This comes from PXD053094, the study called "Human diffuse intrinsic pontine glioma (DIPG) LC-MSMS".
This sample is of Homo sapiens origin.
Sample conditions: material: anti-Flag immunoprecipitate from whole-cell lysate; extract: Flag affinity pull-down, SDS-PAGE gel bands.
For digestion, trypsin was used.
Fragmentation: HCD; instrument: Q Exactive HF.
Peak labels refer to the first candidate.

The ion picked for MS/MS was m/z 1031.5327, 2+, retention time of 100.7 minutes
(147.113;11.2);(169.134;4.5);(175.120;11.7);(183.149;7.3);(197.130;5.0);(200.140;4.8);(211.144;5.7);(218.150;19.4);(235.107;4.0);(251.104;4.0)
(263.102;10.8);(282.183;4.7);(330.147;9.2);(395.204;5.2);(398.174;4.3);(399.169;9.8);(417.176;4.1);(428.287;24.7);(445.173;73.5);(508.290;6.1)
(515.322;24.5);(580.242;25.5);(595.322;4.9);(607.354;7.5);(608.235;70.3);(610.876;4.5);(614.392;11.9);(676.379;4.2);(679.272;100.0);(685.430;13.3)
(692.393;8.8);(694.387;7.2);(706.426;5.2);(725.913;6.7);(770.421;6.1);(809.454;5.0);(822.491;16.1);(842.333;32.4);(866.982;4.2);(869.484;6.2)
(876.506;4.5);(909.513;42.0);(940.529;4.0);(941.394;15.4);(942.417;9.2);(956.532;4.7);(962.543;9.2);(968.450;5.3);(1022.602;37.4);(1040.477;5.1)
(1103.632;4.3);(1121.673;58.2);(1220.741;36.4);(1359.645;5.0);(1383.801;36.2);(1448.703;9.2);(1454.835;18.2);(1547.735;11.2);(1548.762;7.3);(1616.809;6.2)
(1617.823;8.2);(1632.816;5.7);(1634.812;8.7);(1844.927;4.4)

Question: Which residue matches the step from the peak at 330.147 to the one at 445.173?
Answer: The interval measures 115.026 and matches aspartate (D), residue mass 115.027.

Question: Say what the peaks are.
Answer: {"147.113": "y(1) +K", "218.150": "y(2) +A", "428.287": "y(4) +PI", "515.322": "y(5) +S", "614.392": "y(6) +V", "685.430": "y(7) +A", "822.491": "y(8) +H", "909.513": "y(9) +S", "1022.602": "y(10) +L", "1121.673": "y(11) +V", "1220.741": "y(12) +V", "610.876": "y(12)²⁺", "1383.801": "y(13) +Y", "692.393": "y(13)²⁺", "1454.835": "y(14) +A", "809.454": "y(15)²⁺ +Y", "866.982": "y(16)²⁺ +D", "330.147": "b(3) +[Gln->pyro-Glu]-QAF", "445.173": "b(4) +D", "608.235": "b(5) +Y", "679.272": "b(6) +A", "842.333": "b(7) +Y", "941.394": "b(8) +V", "1040.477": "b(9) +V", "1448.703": "b(13)", "1547.735": "b(14) +V", "1634.812": "b(15) +S", "1844.927": "b(17) +PI", "200.140": "y(2)-H2O", "1359.645": "b(12)-H2O", "417.176": "a(4)", "580.242": "a(5)", "183.149": "internal-PI-CO", "211.144": "internal-PI", "235.107": "internal-YA", "263.102": "internal-FD", "282.183": "internal-PIA", "395.204": "internal-SHAV", "398.174": "internal-YAY"}

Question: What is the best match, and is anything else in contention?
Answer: [Gln->pyro-Glu]-QAFDYAYVVLSHAVSPIAK, probability 99%

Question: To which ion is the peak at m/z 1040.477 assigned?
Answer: You are looking at b(9) at m/z 1040.477, which corresponds to the first 9 residues (QAFDYAYVV), charge 1+.

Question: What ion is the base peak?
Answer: The signal at m/z 679.272 corresponds to b(6), namely the first 6 residues (QAFDYA), charge 1+.

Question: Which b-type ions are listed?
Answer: b3, b4, b5, b6, b7, b8, b9, b13, b14, b15 and b17.